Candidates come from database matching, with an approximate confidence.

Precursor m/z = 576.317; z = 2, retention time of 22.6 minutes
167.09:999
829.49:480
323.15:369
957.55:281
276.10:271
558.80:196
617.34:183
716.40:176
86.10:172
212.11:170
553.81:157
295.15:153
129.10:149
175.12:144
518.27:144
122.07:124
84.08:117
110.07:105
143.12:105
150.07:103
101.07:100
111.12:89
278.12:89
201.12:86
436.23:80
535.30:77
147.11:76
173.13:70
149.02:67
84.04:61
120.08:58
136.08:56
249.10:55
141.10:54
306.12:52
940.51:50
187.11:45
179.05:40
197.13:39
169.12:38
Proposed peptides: {"[+57.0215]-HQLVVGSQAR": "tentative, 55%", "H[+57.0215]QLVVGSQAR": "doubtful, 30%"}
Measured neutral mass: 1150.619 Da
Fragment matches (first sequence):
167.09,a1
829.49,y8
323.15,b2
957.55,y9
617.34,y6
716.40,y7
86.10,imm(L/I)
295.15,a2
175.12,y1
518.27,y5
110.07,imm(H)
101.07,imm(Q)
436.23,b3
535.30,b4
84.04,imm(Q-NH3)
306.12,b2-NH3

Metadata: Sample details: genotype: wild type; material: liver. Peptides were generated by digestion with trypsin. Peptides were fragmented with HCD.